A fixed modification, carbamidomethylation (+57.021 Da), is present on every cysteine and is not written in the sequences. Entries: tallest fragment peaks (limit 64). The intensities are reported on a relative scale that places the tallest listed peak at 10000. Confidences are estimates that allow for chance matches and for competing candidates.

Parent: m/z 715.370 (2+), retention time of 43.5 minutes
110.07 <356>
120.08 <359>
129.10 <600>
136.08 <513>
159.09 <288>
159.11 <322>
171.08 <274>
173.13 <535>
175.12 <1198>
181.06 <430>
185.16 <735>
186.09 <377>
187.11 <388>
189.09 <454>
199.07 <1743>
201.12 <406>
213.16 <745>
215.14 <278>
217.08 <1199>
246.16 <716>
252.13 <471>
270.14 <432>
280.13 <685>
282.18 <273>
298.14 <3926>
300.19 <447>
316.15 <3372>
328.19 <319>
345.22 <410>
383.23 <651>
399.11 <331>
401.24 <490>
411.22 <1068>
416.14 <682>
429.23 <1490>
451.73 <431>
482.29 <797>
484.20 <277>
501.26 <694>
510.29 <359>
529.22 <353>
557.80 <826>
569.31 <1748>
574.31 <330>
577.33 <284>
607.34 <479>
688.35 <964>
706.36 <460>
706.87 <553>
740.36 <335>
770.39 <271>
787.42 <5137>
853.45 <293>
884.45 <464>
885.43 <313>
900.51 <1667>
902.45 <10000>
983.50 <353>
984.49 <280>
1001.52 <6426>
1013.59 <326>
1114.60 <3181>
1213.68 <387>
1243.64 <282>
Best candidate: ESVLVDAFSHVAR (highly likely, 90%)
Modifications: none
Calculated monoisotopic mass: 1428.7361 Da
Matched intensity: 80%
From protein: Regulation of nuclear pre-mRNA domain-containing protein 1B (RPRD1B, Q9NQG5)
Residues: 82-94
Species: Homo sapiens
Order taken from the database: E1-S2, A7-F8
Peak labels:
  110.07 Imm-H
  120.08 Imm-F
  159.11 int. SV-CO
  175.12 y_1
  185.16 int. VL-CO
  187.11 int. SV
  189.09 a_2
  199.07 b_2-H2O
  213.16 int. VL
  217.08 b_2
  246.16 y_2
  282.18 int. SVL-H2O
  298.14 b_3-H2O
  300.19 int. SVL
  316.15 b_3
  328.19 int. LVD
  345.22 y_3
  401.24 a_4
  411.22 b_4-H2O
  429.23 b_4
  451.73 y_8(2+)
  482.29 y_4
  501.26 y_9(2+)
  510.29 b_5-H2O
  557.80 y_10(2+)
  569.31 y_5
  607.34 y_11(2+)
  706.36 precursor-H2O(2+)
  706.87 precursor-H2O(2+)+i
  770.39 y_7-NH3
  787.42 y_7
  885.43 y_8-NH3
  902.45 y_8
  983.50 y_9-H2O
  984.49 y_9-NH3
  1001.52 y_9
  1114.60 y_10

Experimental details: In terms of species, the sample is from Homo sapiens. MS/MS fragmentation: HCD.